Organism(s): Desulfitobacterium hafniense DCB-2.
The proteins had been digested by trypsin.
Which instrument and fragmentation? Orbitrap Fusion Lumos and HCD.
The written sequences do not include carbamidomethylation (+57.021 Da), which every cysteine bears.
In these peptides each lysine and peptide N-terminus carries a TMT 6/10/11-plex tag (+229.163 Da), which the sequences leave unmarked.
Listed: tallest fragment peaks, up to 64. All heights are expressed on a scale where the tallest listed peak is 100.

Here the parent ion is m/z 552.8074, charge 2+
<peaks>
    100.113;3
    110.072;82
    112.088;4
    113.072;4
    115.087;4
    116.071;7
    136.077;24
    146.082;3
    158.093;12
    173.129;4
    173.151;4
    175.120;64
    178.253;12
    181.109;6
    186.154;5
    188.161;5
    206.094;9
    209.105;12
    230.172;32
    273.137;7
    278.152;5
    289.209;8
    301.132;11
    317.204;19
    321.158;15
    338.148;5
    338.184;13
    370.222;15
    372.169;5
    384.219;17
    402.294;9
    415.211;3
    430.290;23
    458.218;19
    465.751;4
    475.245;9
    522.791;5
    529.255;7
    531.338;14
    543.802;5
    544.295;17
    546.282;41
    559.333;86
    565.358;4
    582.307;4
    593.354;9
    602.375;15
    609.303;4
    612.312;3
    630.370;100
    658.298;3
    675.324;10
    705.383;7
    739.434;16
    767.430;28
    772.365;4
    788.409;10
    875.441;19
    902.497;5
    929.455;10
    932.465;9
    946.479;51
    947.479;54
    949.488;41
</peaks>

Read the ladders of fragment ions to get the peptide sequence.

From precursor m/z 552.8074 and charge 2+, the neutral mass comes to 1103.600 Da.

For the y series, read from the C-terminus and start from water plus a proton (19.018):
y1 175.120: +156.102 = R
y2 338.184: +163.064 = Y
y3 475.245: +137.061 = H
y4 546.282: +71.037 = A
y5 675.324: +129.042 = E
y6 788.409: +113.085 = L/I
MH+ - last y ion: 316.20 = S with the terminal +229.16

b-ion ladder, read starting at the N-terminus, from a single proton (1.007):
b1 317.204: +316.197 = S with the terminal +229.16
b2 430.290: +113.086 = L/I
b3 559.333: +129.043 = E
b4 630.370: +71.037 = A
b5 767.430: +137.060 = H
End of the b ladder to MH+ - H2O: 319.17 = possibly R + Y

The matched sequence, SLEAHYR, has a theoretical mass of 1103.593 Da. These steps cannot tell L from I.

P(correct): 99%
Assignments: 110.072 Imm-H, 112.088 Imm-R-NH3, 136.077 Imm-Y, 158.093 y(1)-NH3+, 175.120 y(1)+, 181.109 int. AH-CO, 209.105 int. AH, 230.172 intact tag, 273.137 int. HY-CO, 289.209 a(1)+, 301.132 int. HY, 317.204 b(1)+, 321.158 y(2)-NH3+, 338.148 int. EAH, 338.184 y(2)+, 372.169 int. AHY, 384.219 b(5)++, 402.294 a(2)+, 430.290 b(2)+, 458.218 y(3)-NH3+, 465.751 b(6)++, 475.245 y(3)+, 529.255 y(4)-NH3+, 531.338 a(3)+, 543.802 p-H2O++, 544.295 p-NH3++, 546.282 y(4)+, 559.333 b(3)+, 602.375 a(4)+, 630.370 b(4)+, 658.298 y(5)-NH3+, 675.324 y(5)+, 739.434 a(5)+, 767.430 b(5)+, 788.409 y(6)+